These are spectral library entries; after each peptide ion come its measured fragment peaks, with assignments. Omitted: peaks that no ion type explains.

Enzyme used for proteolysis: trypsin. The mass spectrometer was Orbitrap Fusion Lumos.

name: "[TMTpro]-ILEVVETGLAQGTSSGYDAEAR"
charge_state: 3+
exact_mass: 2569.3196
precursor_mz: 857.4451
mz_values: [175.119, 246.156, 305.216, 418.298, 446.236, 660.423, 759.494, 781.347, 868.379, 955.409, 987.601, 1056.460, 1088.648, 1113.480, 1127.664, 1145.677, 1224.515, 1241.539, 1312.576]
intensity_values: [14.5, 20.1, 10.8, 16.5, 33.5, 68.6, 100.0, 17.5, 18.2, 24.1, 23.4, 18.5, 9.0, 47.6, 10.0, 17.2, 9.8, 25.0, 20.4]
assignment: ["y1+", "y2+", "whole tag", "b1+", "y4+", "b3+", "b4+", "y7+", "y8+", "y9+", "b6+", "y10+", "b7+", "y11+", "b8-H2O+", "b8+", "y12-NH3+", "y12+", "y13+"]
How sure: 99%

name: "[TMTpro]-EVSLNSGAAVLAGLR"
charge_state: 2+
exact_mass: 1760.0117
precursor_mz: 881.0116
mz_values: [305.213, 345.225, 406.263, 416.260, 434.256, 505.330, 529.344, 533.325, 620.357, 733.443, 827.509, 847.486, 872.007, 914.540, 1028.586, 1133.613, 1141.668, 1228.710, 1232.675, 1327.765, 1345.768]
intensity_values: [17.8, 10.9, 10.7, 13.7, 96.6, 15.5, 14.6, 45.1, 22.2, 18.4, 14.3, 21.9, 24.7, 27.6, 50.3, 29.0, 25.0, 62.5, 24.4, 100.0, 10.8]
assignment: ["whole tag", "y3+", "a1+", "y4+", "b1+", "a2+", "y5+", "b2+", "b3+", "b4+", "y9+", "b5+", "precursor-H2O++", "y10+", "y11+", "b9+", "y12+", "y13+", "b10+", "y14+", "b11+"]
How sure: 99%

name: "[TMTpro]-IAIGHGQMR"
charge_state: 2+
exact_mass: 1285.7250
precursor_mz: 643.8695
mz_values: [175.119, 305.214, 390.302, 418.299, 427.261, 489.334, 491.292, 659.439, 685.317, 798.408, 869.444]
intensity_values: [100.0, 68.3, 44.2, 75.0, 38.8, 59.6, 43.2, 43.5, 65.9, 57.3, 78.4]
assignment: ["y1+", "whole tag", "a1+", "b1+", "b6++", "b2+", "b7++", "b4+", "y6+", "y7+", "y8+"]
How sure: 99%

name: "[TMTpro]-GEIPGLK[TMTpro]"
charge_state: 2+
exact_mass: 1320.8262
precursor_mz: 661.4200
mz_values: [305.214, 362.235, 451.319, 463.282, 491.277, 564.402, 576.367, 604.361, 621.424, 652.412, 700.466, 701.414, 718.476, 758.435, 831.561, 843.524, 871.520, 960.601]
intensity_values: [5.0, 4.5, 21.5, 6.4, 50.4, 5.5, 16.1, 52.3, 6.4, 1.0, 1.0, 2.6, 100.0, 7.6, 8.9, 3.7, 7.4, 1.4]
assignment: ["whole tag", "b1+", "y1+", "a2+", "b2+", "y2+", "a3+", "b3+", "y3+", "precursor-H2O++", "y4-H2O+", "b4+", "y4+", "b5+", "y5+", "a6+", "b6+", "y6+"]
How sure: 99%

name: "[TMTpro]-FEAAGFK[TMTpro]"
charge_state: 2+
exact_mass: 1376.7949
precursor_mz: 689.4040
mz_values: [305.214, 424.287, 451.319, 452.282, 553.328, 581.323, 598.388, 624.363, 652.362, 655.410, 723.399, 726.446, 780.418, 797.484, 899.496, 908.513, 926.527, 927.486]
intensity_values: [61.7, 36.2, 100.0, 59.3, 17.9, 92.9, 28.2, 17.0, 71.8, 82.3, 70.0, 63.2, 45.4, 54.5, 23.7, 6.2, 41.1, 42.5]
assignment: ["whole tag", "a1+", "y1+", "b1+", "a2+", "b2+", "y2+", "a3+", "b3+", "y3+", "b4+", "y4+", "b5+", "y5+", "a6+", "y6-H2O+", "y6+", "b6+"]
How sure: 99%